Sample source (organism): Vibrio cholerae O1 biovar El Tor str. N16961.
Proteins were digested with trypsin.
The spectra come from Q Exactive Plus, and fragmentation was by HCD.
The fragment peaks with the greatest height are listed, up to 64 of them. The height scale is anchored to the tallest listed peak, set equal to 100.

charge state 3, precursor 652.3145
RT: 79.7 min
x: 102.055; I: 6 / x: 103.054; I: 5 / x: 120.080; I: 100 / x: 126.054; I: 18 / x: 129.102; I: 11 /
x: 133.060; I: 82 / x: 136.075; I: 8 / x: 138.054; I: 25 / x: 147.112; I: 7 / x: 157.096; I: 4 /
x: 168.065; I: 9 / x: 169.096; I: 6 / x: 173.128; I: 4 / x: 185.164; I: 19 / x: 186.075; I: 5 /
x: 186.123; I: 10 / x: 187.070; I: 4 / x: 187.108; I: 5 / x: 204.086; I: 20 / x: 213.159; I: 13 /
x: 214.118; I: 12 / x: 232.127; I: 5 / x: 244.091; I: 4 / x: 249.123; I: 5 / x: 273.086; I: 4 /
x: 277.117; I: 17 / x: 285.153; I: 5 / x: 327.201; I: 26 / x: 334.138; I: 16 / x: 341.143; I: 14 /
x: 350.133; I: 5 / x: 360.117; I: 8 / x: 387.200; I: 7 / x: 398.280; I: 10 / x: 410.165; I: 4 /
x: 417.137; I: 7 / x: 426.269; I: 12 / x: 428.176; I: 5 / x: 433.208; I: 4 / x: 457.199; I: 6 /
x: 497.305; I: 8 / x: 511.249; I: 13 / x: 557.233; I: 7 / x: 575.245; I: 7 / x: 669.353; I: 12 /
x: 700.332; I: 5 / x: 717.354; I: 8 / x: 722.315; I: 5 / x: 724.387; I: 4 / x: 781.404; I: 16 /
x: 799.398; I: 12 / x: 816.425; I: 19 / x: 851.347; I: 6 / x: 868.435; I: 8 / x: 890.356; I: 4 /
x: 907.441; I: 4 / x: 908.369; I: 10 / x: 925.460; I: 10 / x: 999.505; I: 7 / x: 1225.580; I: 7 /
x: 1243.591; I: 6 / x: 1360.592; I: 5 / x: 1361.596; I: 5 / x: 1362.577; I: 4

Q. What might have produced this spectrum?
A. LVNVAGDFPAGDSFFEGVN
How sure: 90%

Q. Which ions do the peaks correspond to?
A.
120.080: F immonium
133.060: y1
327.201: b3
185.164: a2
816.425: b8
277.117: int FE
334.138: int FEG
341.143: int PAGD
213.159: b2
426.269: b4
799.398: b8-17
214.118: y2-18
669.353: b7
129.102: int GV-28
497.305: b5
1225.580: b13-18
575.245: int PAGDSF
102.055: E immonium
169.096: int PA
1243.591: b13
249.123: int FE-28
232.127: y2
428.176: int PAGDS
350.133: int DSF
285.153: int NVA
157.096: int GV
244.091: int AGD
187.070: int EG
433.208: int FEGV